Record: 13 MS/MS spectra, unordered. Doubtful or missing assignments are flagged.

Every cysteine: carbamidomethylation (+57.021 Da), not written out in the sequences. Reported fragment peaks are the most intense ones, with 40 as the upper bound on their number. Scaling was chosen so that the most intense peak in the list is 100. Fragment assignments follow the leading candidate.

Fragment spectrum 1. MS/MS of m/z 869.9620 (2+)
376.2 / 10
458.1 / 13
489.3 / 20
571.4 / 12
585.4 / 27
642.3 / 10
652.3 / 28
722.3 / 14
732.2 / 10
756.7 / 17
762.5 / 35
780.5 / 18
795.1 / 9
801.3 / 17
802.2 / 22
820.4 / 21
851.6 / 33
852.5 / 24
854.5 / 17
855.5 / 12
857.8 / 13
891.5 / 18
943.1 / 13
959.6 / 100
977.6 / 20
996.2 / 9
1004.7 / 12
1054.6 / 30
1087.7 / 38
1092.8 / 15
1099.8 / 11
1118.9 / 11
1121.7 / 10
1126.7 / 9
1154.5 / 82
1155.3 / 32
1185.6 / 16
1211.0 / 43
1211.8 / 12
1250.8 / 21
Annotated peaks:
* 585.4 = y5
* 959.6 = y8 +PYN
* 1087.7 = y9 +Q
* 1250.8 = y10 +Y
* 376.2 = b3 +[Delta:H(2)C(2)]-VSY
* 489.3 = b4 +L
* 652.3 = b5 +Y
* 780.5 = b6 +Q
* 1154.5 = b9 +PYN
* 762.5 = b6-H2O
* 1155.3 = b9+i
ID: [Delta:H(2)C(2)]-VSYLYQPYNPSILR (prob. 0.35); or something else (prob. 0.65)

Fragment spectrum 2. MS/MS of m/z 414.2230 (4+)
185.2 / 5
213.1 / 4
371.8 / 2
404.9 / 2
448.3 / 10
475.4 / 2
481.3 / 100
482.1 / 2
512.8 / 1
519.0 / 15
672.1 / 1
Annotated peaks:
* 371.8 = y6²⁺
* 481.3 = y12³⁺
* 519.0 = y13³⁺ +L
* 213.1 = b2 +VL
ID: VLVADK[Label:13C(6)15N(2)]YDLSYHGR[Label:13C(6)15N(4)] (prob. 0.80); or something else (prob. 0.20)

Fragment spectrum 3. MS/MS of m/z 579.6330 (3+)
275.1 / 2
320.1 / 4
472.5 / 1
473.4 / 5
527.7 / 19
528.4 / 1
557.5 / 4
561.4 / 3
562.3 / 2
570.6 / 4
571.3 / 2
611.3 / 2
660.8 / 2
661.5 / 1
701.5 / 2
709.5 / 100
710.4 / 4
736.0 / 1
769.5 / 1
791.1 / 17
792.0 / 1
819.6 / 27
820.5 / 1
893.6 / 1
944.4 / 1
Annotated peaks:
* 611.3 = y11²⁺
* 660.8 = y12²⁺ +V
* 709.5 = y13²⁺ +P
* 473.4 = y13³⁺
* 791.1 = y14²⁺ +Y
* 527.7 = y14³⁺
* 819.6 = y15²⁺ +G
* 320.1 = b3 +VGY
ID: VGYPVAMENGAEEVK[Label:13C(6)15N(2)]K[Label:13C(6)15N(2)] (prob. 0.90)
Mass error: -0.8 ppm; Intensity explained: 84%; Source protein: Hydrolase, haloacid dehalogenase-like protein (NWMN_0521, A0A0H3KEM4)

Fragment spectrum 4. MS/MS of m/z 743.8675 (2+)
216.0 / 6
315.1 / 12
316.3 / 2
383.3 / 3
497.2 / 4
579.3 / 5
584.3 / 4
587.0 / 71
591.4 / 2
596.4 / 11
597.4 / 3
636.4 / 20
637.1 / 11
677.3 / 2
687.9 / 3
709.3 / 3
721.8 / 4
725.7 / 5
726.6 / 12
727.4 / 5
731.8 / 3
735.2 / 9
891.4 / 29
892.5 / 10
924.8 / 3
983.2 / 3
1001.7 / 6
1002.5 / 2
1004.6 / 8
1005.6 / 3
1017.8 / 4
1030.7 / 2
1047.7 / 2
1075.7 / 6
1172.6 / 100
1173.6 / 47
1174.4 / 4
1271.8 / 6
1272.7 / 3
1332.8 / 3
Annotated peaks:
* 383.3 = y3 +PMK[Label:13C(6)15N(2)]
* 497.2 = y5 +GG
* 584.3 = y6 +S
* 891.4 = y8 +FC
* 1004.6 = y9 +I
* 1075.7 = y10 +A
* 1172.6 = y11 +P
* 587.0 = y11²⁺
* 1271.8 = y12 +V
* 636.4 = y12²⁺
* 216.0 = b2 +TN
* 315.1 = b3 +V
* 596.4 = b6 +PAI
* 1047.7 = b10
* 1332.8 = b13 +GPM
* 579.3 = b6-NH3
* 726.6 = b7-NH3
* 735.2 = precursor-H2O²⁺
* 597.4 = b6+i
* 892.5 = y8+i
* 1005.6 = y9+i
* 1173.6 = y11+i
* 1272.7 = y12+i
ID: TNVPAIFCSGGPMK[Label:13C(6)15N(2)] (prob. 0.99)
Mass error: +0.3 ppm; Intensity explained: 86%; Source protein: Dihydroxy-acid dehydratase (ilvD, A6QIQ0)

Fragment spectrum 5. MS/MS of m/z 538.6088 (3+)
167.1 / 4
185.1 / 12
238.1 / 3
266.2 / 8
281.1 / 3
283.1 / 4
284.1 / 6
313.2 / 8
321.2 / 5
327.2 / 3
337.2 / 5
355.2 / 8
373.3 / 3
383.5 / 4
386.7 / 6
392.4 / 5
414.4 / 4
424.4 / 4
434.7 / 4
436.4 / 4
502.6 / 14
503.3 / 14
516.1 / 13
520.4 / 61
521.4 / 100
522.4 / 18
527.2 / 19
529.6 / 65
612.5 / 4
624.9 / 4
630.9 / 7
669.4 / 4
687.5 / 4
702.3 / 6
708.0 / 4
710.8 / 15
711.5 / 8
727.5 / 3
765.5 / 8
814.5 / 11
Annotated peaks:
* 185.1 = y1 +R[Label:13C(6)15N(4)]
* 612.5 = y5
* 727.5 = y6 +D
* 814.5 = y7 +S
* 710.8 = y12²⁺
* 687.5 = b6
* 669.4 = b6-H2O
ID: GK[Label:13C(6)15N(2)]NQNHLSDAQVER[Label:13C(6)15N(4)] (prob. 0.85); or something else (prob. 0.15)
Mass error: +0.6 ppm; Intensity explained: 11%; Source protein: site-specific DNA-methyltransferase (adenine-specific) (hsdM, A0A0H3K971)

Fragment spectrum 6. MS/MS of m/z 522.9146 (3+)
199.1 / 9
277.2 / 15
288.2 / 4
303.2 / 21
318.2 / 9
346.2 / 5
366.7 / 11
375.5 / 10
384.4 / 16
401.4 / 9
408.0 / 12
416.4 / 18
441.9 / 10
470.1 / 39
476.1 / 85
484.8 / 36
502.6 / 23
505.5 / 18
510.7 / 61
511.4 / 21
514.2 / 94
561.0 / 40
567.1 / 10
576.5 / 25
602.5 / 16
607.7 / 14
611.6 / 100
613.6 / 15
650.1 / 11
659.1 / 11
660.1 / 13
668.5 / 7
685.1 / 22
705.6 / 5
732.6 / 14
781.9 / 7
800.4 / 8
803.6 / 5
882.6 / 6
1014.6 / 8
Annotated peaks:
* 303.2 = y3 +AGR
* 416.4 = y4 +I
* 277.2 = y5²⁺ +H
* 384.4 = y7²⁺ +VD
* 882.6 = y8 +D
* 441.9 = y8²⁺
* 510.7 = y9²⁺ +H
* 561.0 = y10²⁺ +T
* 611.6 = y11²⁺ +T
* 408.0 = y11³⁺
* 476.1 = y13³⁺ +GF
* 199.1 = b2 +[Delta:H(2)C(2)]-DG
* 346.2 = b3 +F
* 800.4 = b7
* 1014.6 = b9 +VD
* 576.5 = b10²⁺ +H
* 602.5 = y11-H2O²⁺
* 318.2 = a3
* 685.1 = y12²⁺ or b6
ID: [Delta:H(2)C(2)]-DGFTTHDVDHIAGR (prob. 0.85); or something else (prob. 0.15)
Mass error: -0.2 ppm; Intensity explained: 56%; Source protein: Putative dipeptidase SAV1751 (SAV1751, Q7A2R1)

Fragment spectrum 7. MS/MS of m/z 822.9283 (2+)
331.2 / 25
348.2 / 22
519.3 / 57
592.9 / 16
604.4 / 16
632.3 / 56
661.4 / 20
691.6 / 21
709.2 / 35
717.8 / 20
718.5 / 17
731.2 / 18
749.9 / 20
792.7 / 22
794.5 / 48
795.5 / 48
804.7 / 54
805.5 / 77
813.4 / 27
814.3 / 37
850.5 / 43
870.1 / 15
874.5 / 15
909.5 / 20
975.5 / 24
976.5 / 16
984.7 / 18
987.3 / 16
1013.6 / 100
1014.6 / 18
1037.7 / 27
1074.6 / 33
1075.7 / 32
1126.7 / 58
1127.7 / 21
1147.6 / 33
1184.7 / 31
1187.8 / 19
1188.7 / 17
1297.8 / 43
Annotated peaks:
* 348.2 = y3 +NSK
* 850.5 = y7
* 1013.6 = y8 +Y
* 1126.7 = y9 +I
* 717.8 = y12²⁺ +GNH
* 519.3 = b5
* 632.3 = b6 +I
* 795.5 = b7 +Y
* 909.5 = b8 +N
* 1037.7 = b9 +Q
* 1184.7 = b10 +F
* 592.9 = b10²⁺
* 1297.8 = b11 +I
* 331.2 = y3-NH3
* 604.4 = a6
* 814.3 = precursor-H2O²⁺
* 1014.6 = y8+i
* 1127.7 = y9+i
ID: [Delta:H(2)C(2)]-ALGNHIYNQFINSK (prob. 0.85); or something else (prob. 0.15)
Mass error: +0.0 ppm; Intensity explained: 53%

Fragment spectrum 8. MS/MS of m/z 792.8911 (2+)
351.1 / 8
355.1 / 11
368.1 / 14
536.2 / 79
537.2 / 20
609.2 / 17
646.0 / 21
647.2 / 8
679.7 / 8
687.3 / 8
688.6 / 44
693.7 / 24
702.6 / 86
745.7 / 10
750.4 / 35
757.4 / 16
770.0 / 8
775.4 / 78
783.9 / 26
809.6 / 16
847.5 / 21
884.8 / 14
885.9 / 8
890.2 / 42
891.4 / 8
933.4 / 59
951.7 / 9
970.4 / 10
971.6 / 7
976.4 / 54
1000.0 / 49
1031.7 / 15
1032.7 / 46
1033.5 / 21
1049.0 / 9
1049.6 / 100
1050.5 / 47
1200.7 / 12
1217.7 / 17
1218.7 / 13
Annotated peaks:
* 368.1 = y2 +WY
* 536.2 = y4 +PA
* 1049.6 = b8
* 1217.7 = b10 +PA
* 702.6 = b11²⁺ +W
* 1200.7 = b10-NH3
* 783.9 = precursor-H2O²⁺
* 537.2 = y4+i
* 1050.5 = b8+i
* 1218.7 = b10+i
ID: QLWWGHQIPAWY (prob. 0.60); or something else (prob. 0.40)

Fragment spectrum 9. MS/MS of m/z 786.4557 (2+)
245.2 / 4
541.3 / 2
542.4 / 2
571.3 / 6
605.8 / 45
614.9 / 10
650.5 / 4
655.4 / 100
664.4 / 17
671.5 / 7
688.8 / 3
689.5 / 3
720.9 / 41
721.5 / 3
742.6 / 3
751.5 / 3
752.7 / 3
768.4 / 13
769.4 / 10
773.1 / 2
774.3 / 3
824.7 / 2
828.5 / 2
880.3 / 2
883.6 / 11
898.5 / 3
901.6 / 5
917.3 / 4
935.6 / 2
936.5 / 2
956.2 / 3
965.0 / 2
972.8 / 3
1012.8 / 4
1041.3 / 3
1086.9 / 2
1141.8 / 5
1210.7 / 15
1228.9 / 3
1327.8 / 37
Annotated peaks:
* 245.2 = y2 +II
* 689.5 = y6
* 901.6 = y8 +IV
* 883.6 = b7
* 1012.8 = b8 +E
* 1141.8 = b9 +E
* 1228.9 = b10 +S
* 614.9 = b10²⁺
* 1327.8 = b11 +V
* 664.4 = b11²⁺
* 720.9 = b12²⁺ +I
* 1210.7 = b10-H2O
ID: [Delta:H(2)C(2)]-FRLVEIVEESVII (prob. 0.40); or [Delta:H(2)C(2)]-FRIVEIVEESVII (prob. 0.40); or something else (prob. 0.20)

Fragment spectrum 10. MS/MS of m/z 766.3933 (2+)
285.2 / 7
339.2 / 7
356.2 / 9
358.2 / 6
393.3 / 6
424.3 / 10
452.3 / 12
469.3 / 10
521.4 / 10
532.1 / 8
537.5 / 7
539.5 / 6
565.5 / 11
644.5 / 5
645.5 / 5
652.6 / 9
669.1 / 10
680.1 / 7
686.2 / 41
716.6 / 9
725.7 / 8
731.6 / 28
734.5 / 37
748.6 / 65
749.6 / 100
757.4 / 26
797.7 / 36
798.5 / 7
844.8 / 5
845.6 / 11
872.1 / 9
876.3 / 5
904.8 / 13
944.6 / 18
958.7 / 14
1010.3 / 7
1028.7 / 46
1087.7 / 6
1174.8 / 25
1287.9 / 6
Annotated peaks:
* 716.6 = y6
* 845.6 = y7 +E
* 958.7 = y8 +L
* 1087.7 = y9 +E
* 1174.8 = y10 +S
* 1287.9 = y11 +I
* 644.5 = y11²⁺
* 358.2 = b3 +M[Oxidation]PI
* 757.4 = precursor-H2O²⁺
ID: M[Oxidation]PISELEAFLTEK[Label:13C(6)15N(2)] (prob. 0.90)
Mass error: -0.7 ppm; Intensity explained: 16%; Source protein: Glycine--tRNA ligase (glyQS, A6QHA8)

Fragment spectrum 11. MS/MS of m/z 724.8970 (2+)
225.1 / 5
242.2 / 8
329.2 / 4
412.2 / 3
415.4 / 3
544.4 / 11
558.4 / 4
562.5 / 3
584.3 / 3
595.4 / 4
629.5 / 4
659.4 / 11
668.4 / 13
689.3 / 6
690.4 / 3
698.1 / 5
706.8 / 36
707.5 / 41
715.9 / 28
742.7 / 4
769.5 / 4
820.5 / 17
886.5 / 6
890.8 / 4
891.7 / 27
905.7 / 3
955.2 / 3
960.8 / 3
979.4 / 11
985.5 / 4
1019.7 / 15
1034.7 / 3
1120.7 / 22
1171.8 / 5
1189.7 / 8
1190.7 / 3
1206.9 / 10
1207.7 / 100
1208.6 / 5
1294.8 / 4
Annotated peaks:
* 415.4 = y3 +LFK[Label:13C(6)15N(2)]
* 544.4 = y4 +E
* 707.5 = y5 +Y
* 820.5 = y6 +L
* 891.7 = y7 +A
* 1019.7 = y8 +Q
* 1120.7 = y9 +T
* 1207.7 = y10 +S
* 668.4 = y11²⁺ +Q
* 242.2 = b2 +IQ
* 329.2 = b3 +S
* 558.4 = b5 +TQ
* 629.5 = b6 +A
* 905.7 = b8 +LY
* 1034.7 = b9 +E
* 1294.8 = b11 +LF
* 1189.7 = y10-H2O
* 595.4 = y10-H2O²⁺
* 659.4 = y11-H2O²⁺
* 225.1 = b2-NH3
* 412.2 = b4-H2O
* 715.9 = precursor-H2O²⁺
* 1208.6 = y10+i
ID: IQSTQALYELFK[Label:13C(6)15N(2)] (prob. 0.99)
Mass error: -0.5 ppm; Intensity explained: 75%; Source protein: Epimerase family protein SAV0769 (SAV0769, Q99VK8)

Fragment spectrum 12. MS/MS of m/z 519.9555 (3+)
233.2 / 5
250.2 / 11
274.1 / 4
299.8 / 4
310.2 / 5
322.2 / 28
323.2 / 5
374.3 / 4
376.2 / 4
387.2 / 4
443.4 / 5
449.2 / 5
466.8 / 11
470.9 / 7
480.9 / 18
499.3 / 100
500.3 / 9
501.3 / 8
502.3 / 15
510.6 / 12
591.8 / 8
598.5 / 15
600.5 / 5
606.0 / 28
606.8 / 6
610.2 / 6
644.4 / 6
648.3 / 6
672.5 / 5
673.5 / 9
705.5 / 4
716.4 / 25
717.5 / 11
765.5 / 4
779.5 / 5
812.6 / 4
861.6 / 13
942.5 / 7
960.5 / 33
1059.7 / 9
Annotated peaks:
* 499.3 = y5
* 250.2 = y5²⁺
* 598.5 = y6 +V
* 299.8 = y6²⁺
* 812.6 = y8 +DV
* 470.9 = y9²⁺ +K
* 673.5 = y12²⁺ +YLE
* 376.2 = b3 +[Delta:H(2)C(2)]-EGY
* 861.6 = b7
* 960.5 = b8 +V
* 480.9 = b8²⁺
* 1059.7 = b9 +V
* 600.5 = b5-H2O
* 942.5 = b8-H2O
* 500.3 = y5+i
ID: [Delta:H(2)C(2)]-EGYLEKDVVPIAAK (prob. 0.80); or something else (prob. 0.20)

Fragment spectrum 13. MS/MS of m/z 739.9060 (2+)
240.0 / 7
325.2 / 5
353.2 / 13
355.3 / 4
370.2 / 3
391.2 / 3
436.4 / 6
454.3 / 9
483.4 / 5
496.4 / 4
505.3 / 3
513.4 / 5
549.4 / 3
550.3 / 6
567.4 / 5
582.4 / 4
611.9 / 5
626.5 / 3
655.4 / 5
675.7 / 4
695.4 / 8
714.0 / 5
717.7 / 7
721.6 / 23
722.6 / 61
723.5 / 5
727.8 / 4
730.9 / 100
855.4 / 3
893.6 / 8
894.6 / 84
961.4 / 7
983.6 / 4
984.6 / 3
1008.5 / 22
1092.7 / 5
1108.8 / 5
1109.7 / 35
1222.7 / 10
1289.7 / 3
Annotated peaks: no assignments
ID: not identified

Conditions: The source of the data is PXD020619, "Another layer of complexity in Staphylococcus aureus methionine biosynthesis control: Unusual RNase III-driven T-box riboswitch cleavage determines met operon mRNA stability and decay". Species sampled: Staphylococcus aureus subsp. aureus str. Newman. The study examines how a T-box riboswitch and RNase III/RNase J-mediated RNA decay control the methionine biosynthesis operon metICFE-mdh in Staphylococcus aureus. For proteomics, bacteria grown in chemically defined medium without methionine were given methionine and sampled over time, both for label-free protein quantification and for protein half-life determination by a SILAC-style heavy/light arginine and lysine medium switch. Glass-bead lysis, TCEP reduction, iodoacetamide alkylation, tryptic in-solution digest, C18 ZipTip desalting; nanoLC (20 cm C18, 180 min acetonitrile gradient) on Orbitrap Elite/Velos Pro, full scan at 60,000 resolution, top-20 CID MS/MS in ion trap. Enzyme: trypsin. Fragment tolerance: 0.5 m/z.